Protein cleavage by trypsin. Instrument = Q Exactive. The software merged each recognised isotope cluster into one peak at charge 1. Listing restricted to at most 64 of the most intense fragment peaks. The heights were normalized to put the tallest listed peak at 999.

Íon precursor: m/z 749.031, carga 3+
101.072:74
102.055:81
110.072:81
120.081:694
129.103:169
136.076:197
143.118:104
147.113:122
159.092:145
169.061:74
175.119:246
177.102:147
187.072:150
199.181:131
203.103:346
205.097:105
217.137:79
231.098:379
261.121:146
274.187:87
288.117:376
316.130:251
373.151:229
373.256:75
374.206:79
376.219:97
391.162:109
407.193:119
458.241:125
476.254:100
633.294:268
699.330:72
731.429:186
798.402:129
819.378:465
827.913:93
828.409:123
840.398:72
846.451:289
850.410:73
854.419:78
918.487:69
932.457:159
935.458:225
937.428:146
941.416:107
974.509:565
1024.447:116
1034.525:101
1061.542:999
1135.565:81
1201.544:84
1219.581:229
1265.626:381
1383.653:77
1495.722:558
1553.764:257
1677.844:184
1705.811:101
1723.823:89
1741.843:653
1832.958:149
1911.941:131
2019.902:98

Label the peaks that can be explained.
* 147.113 = y1 +K
* 376.219 = y3 +TQ
* 798.402 = y7
* 935.458 = y8 +H
* 1034.525 = y9 +V
* 1135.565 = y10 +T
* 1383.653 = y12 +M[Oxidation]T
* 1553.764 = y14 +GL
* 827.913 = y15^2 +T
* 1741.843 = y16 +S
* 1911.941 = y18 +GI
* 187.072 = b2 +EG
* 391.162 = b4 +FG
* 129.103 = y1-H2O
* 1219.581 = y11-NH3
* 1677.844 = y16-CH4SO
* 1723.823 = y16-H2O
* 169.061 = b2-H2O
* 316.130 = b3-H2O
* 373.151 = b4-H2O
* 840.398 = b16-H2O^2
* 102.055 = a1
* 101.072 = imm. Q
* 110.072 = imm. H
* 120.081 = imm. F
* 136.076 = imm. Y
* 828.409 = y15^2 13C

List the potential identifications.
1) EGFGISTGLM[Oxidation]TTVHSYTATQK: near certain, 99%

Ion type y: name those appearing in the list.
y1, y3, y7, y8, y9, y10, y12, y14, y15, y16 and y18.

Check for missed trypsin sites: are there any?
It has none.